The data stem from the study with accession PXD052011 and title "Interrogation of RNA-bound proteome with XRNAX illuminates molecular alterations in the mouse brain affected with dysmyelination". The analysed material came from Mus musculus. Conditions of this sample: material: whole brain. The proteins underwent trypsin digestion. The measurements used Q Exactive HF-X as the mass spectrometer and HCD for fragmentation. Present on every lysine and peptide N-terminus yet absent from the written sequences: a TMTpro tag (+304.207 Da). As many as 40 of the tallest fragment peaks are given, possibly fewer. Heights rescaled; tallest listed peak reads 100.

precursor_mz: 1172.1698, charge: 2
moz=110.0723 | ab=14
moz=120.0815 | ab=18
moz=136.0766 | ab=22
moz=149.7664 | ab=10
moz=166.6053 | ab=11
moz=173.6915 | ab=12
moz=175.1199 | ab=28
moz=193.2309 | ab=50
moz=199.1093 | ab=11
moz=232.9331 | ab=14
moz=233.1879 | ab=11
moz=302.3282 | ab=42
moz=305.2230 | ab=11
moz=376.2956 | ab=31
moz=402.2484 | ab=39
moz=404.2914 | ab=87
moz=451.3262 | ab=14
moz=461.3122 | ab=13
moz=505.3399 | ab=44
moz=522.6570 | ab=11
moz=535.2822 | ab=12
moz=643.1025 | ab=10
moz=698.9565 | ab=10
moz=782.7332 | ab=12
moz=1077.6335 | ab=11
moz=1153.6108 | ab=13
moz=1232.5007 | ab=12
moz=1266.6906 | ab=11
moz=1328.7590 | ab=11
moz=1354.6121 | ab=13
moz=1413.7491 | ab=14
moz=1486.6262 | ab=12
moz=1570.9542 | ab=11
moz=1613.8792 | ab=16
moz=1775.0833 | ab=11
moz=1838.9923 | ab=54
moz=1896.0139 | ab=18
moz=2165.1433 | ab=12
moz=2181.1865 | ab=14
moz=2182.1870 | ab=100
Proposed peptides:
- VTPQSLFILFGVYGDVQR [very likely]
PTMs: only the fixed ones | Calculated monoisotopic mass: 2342.2959 Da | Precursor error: +12.4 ppm | Intensity explained: 26% | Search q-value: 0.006 | Protein: Polypyrimidine tract-binding protein 1 (Ptbp1, P17225) | Observed mass: 2342.325 Da | Order not fixed by the main ion series: V1-T2, P3-Q4, S5-L6, L9-D15, V16-Q17
Fragment annotation:
1838.9923	y16
402.2484	y3
175.1199	y1
136.0766	Y immonium
120.0815	F immonium
1613.8792	y14
1413.7491	y12
1153.6108	y10
1077.6335	b7
1266.6906	y11